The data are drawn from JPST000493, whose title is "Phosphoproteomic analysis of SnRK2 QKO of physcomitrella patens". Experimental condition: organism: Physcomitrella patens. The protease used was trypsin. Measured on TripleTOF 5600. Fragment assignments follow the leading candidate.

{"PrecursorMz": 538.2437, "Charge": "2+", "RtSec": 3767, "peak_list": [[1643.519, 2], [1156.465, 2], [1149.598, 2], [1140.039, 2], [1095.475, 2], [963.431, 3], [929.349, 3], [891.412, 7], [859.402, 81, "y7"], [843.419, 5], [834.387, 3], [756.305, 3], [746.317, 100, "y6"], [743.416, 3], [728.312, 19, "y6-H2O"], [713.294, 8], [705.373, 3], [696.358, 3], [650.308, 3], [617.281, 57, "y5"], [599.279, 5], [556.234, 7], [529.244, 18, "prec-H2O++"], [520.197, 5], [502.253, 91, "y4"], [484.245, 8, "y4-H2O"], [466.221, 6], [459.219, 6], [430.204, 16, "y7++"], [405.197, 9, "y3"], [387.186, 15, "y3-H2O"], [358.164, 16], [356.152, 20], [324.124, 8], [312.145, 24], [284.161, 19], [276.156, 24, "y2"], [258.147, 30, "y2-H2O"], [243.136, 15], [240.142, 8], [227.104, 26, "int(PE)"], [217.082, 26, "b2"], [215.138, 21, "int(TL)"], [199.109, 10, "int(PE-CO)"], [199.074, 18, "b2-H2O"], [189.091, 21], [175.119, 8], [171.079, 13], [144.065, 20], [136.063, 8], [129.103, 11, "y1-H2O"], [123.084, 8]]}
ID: DTLEDPEEK - 0.99
Modified residues: none; Formula: C44H70N10O21; Calculated monoisotopic mass: 1074.4717 Da; Precursor mass error: +1.1 ppm; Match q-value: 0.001